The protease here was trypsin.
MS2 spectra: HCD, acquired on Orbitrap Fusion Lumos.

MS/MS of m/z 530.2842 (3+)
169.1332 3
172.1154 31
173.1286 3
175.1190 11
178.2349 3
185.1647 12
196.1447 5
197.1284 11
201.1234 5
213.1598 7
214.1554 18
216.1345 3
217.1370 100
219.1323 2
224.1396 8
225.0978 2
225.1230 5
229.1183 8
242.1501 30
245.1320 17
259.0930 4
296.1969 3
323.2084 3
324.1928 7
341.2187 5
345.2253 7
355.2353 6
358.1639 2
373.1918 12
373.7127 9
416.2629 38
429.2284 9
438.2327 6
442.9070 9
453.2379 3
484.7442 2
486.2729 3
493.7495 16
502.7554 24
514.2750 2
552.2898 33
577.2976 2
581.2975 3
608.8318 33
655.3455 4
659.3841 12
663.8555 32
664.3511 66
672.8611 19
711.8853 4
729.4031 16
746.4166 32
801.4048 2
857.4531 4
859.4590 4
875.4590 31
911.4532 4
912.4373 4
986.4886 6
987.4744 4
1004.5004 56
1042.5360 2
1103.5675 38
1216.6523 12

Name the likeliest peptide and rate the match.
MLQLVEESKDAGIR (0.99)

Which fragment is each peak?
y1 at 175.1190, y3 at 345.2253, y4 at 416.2629, y6 at 659.3841, y7 at 746.4166, y7++ at 373.7127, y8 at 875.4590, y8++ at 438.2327, y9 at 1004.5004, y9++ at 502.7554, y10 at 1103.5675, y10++ at 552.2898, y11 at 1216.6523, y11++ at 608.8318, y12++ at 672.8611, y13++ at 729.4031, b2 at 245.1320, b3 at 373.1918, b4 at 486.2729, y8-H2O at 857.4531, y8-H2O++ at 429.2284, y9-H2O at 986.4886, y9-NH3 at 987.4744, y9-H2O++ at 493.7495, y12-H2O++ at 663.8555, y12-NH3++ at 664.3511, a2 at 217.1370, int LV-CO at 185.1647, int VE-CO at 201.1234, int LV at 213.1598, int LQ-CO at 214.1554, int SK at 216.1345, int VE at 229.1183, int LQ at 242.1501, int EE at 259.0930, int QLV at 341.2187, int LQL at 355.2353, int VEE at 358.1639

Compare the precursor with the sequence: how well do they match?
The expected m/z is 530.2836, making the error +1.1 ppm.

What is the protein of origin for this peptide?
Synaptosomal-associated protein 25 (Snap25, P60879), residues 32 to 45.

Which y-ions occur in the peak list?
y1, y3, y4, y6, y7, y8, y9, y10, y11, y12 and y13.

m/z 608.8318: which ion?
The peak at m/z 608.8318 is assigned to y11++, which represents the last 11 residues (LVEESKDAGIR), charge 2+.